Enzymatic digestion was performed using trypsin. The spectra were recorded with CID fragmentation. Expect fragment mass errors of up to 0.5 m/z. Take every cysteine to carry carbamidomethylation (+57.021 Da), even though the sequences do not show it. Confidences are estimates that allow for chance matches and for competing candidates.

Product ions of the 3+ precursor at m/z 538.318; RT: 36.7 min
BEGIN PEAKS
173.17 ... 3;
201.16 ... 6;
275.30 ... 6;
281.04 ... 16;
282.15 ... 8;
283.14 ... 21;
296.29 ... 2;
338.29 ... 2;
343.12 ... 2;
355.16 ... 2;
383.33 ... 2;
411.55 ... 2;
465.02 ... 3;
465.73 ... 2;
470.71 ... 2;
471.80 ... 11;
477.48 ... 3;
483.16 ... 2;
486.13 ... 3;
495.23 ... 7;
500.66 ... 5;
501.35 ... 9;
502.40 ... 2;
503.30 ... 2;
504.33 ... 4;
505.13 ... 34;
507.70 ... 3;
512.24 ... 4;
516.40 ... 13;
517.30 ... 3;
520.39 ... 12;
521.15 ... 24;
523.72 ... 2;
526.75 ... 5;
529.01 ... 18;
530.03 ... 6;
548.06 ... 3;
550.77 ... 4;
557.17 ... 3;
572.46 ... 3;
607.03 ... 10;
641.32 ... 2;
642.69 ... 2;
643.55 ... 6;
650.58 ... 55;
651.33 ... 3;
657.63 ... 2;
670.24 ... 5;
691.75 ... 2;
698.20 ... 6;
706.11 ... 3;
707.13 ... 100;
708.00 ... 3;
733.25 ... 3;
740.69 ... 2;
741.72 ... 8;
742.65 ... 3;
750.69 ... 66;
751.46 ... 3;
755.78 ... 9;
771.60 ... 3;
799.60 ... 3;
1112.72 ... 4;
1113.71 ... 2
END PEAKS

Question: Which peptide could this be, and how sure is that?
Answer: ISLSIRATQAAPEKK, probability 0.99

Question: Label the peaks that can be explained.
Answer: 173.17 a2, 201.16 b2, 275.30 y2, 296.29 b3-H2O, 471.80 y13+++, 501.35 y4, 502.40 y4 iso1, 521.15 b10++, 557.17 b11++, 572.46 y5, 607.03 y11++, 643.55 y6, 650.58 y12++, 707.13 y13++, 741.72 y14-H2O++ or b7, 750.69 y14++, 771.60 y7, 1112.72 b11, 1113.71 b11 iso1

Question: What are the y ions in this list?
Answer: y2, y4, y5, y6, y7, y11, y12, y13 and y14.

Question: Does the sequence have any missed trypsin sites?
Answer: 2 skipped, after R6 and K14.

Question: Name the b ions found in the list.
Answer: b2, b10 and b11.

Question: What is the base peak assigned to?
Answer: The peak at m/z 707.13 belongs to y13++, i.e. the last 13 residues (LSIRATQAAPEKK), charge 2+.